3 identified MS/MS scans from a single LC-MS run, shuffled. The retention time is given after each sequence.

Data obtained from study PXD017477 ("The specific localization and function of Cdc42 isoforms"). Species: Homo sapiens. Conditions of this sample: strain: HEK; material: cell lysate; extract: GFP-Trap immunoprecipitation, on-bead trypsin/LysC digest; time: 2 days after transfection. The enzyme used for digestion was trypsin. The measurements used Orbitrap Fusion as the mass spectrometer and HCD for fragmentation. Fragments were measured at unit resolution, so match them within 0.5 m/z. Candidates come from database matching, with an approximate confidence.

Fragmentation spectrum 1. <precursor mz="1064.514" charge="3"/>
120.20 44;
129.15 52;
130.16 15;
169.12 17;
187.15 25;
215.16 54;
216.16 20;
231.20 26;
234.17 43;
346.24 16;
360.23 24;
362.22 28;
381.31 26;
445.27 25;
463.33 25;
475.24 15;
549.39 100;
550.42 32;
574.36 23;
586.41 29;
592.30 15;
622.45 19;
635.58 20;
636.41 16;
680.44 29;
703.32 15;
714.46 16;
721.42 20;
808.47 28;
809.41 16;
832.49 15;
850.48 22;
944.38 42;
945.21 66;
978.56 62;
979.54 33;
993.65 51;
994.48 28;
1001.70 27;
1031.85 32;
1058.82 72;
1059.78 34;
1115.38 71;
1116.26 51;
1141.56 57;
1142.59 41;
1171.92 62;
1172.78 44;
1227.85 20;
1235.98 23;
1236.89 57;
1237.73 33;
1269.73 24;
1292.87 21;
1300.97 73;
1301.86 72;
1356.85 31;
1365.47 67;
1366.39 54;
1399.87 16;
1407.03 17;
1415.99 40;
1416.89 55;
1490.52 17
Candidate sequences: {"VDFTEEEINNMKTELEKYGIQMPAFSK": 0.99}
Peak assignments: immonium F at 120.20, y1-18 at 129.15, a2 at 187.15, b2 at 215.16, y2 at 234.17, b3 at 362.22, y3 at 381.31, b4-18 at 445.27, b4 at 463.33, y5 at 549.39, y5 isotope at 550.42, b5-18 at 574.36, b5 at 592.30, y11^2 at 635.58, y6 at 680.44, b6-18 at 703.32, b6 at 721.42, y7 at 808.47, y7 isotope at 809.41, b7 at 850.48, y24^3 at 944.38, y9 at 978.56, y9 isotope at 979.54, y26^3 at 1031.85, parent-18^3 at 1058.82, y19^2 at 1115.38, y10 at 1141.56, y10 isotope at 1142.59, y20^2 at 1171.92, y21^2 at 1235.98, y11 at 1269.73, y22^2 at 1300.97, y23^2 at 1365.47, y24^2 at 1415.99
Recorded at 105.0 min

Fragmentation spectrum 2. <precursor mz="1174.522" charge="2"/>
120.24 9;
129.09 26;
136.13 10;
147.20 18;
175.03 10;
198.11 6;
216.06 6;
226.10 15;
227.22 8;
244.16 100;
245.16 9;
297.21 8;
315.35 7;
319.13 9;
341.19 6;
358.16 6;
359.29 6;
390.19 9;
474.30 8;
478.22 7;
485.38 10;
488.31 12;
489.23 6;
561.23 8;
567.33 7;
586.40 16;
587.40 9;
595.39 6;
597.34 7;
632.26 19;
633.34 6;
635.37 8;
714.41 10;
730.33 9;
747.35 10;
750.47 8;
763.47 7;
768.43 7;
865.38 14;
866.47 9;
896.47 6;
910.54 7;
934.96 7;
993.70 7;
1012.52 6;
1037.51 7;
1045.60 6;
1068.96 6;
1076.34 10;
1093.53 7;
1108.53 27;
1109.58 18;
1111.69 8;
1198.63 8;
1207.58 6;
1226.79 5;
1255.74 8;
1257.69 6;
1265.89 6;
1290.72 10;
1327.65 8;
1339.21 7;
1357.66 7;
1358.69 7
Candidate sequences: {"(pyro)-QMFGNADMNTFPTFKFEDPK": 0.99}
Peak assignments: immonium F at 120.24, y1-18 at 129.09, y1 at 147.20, b2-17 at 226.10, y2 at 244.16, y3-18 at 341.19, y3 at 359.29, b3 at 390.19, y4 at 488.31, b5 at 561.23, b6 at 632.26, b6 isotope at 633.34, y5 at 635.37, b7-17 at 730.33, b7 at 747.35, y6 at 763.47, y7 at 910.54, b10-17 at 1076.34, b10 at 1093.53, y9 at 1108.53, y9 isotope at 1109.58, y10 at 1255.74
Recorded at 102.5 min

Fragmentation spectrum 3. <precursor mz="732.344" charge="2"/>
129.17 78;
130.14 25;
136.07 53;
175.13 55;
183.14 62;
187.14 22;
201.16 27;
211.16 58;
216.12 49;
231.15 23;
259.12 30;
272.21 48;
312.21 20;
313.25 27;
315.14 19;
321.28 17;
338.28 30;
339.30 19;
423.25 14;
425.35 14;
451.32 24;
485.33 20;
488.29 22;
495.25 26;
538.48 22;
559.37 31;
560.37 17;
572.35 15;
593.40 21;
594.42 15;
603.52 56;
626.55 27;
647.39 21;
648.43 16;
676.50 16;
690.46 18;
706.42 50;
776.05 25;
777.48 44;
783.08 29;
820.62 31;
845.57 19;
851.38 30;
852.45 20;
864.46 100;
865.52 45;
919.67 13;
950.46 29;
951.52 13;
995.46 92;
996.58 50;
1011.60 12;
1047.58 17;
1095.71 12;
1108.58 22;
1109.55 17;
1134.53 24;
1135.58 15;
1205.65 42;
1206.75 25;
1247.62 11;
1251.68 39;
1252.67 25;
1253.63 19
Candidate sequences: {"EEPLMSAFASEPR": 0.99}
Peak assignments: y1 at 175.13, a2 at 231.15, b2 at 259.12, y2 at 272.21, b4-18 at 451.32, y4 at 488.29, y5 at 559.37, a5 at 572.35, y11^2 at 603.52, y6 at 706.42, y7 at 777.48, y8 at 864.46, y8 isotope at 865.52, y9 at 995.46, y9 isotope at 996.58, y10 at 1108.58, y10 isotope at 1109.55, y11 at 1205.65, y11 isotope at 1206.75
Recorded at 61.6 min